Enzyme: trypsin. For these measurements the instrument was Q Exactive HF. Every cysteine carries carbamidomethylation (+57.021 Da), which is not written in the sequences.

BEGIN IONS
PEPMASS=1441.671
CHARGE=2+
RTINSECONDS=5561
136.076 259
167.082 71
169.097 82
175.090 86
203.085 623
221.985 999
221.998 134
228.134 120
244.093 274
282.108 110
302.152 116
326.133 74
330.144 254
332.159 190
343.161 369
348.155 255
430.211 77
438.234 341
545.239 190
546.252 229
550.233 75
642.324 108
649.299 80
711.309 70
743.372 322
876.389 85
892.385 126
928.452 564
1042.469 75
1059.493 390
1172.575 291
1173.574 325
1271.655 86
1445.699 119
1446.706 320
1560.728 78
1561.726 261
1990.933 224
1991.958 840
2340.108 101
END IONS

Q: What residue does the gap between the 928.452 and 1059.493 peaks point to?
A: Difference 131.041, in line with methionine (M) (residue mass 131.040).

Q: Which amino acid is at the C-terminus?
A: Lysine (K).

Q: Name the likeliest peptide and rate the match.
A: MAVQDPSYPAYVDSSVIMGQTGFYQK (confident)

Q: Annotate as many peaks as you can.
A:
136.076: immonium Y
169.097: int(PA)
175.090: a2
203.085: b2
228.134: int(VQ)
244.093: int(QD)
302.152: b3
330.144: int(PSY-18)
332.159: int(YPA)
343.161: int(VQD)
348.155: int(PSY)
430.211: b4
438.234: y3
545.239: b5
546.252: int(PAYVD)
642.324: y5
711.309: b7-18
743.372: y6
892.385: b8
928.452: y8
1042.469: b10-18
1059.493: y9
1172.575: y10
1173.574: y10+i
1271.655: y11
1445.699: y13
1560.728: y14

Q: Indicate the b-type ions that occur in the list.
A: b2, b3, b4, b5 and b8.

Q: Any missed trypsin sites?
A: No, none.

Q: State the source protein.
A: Aminotransferase class I/classII large domain-containing protein (KK1_000696, A0A151SIA9), residues 189 to 214.

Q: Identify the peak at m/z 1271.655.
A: The peak at m/z 1271.655 is assigned to y11, which represents the last 11 residues (VIMGQTGFYQK), charge 1+.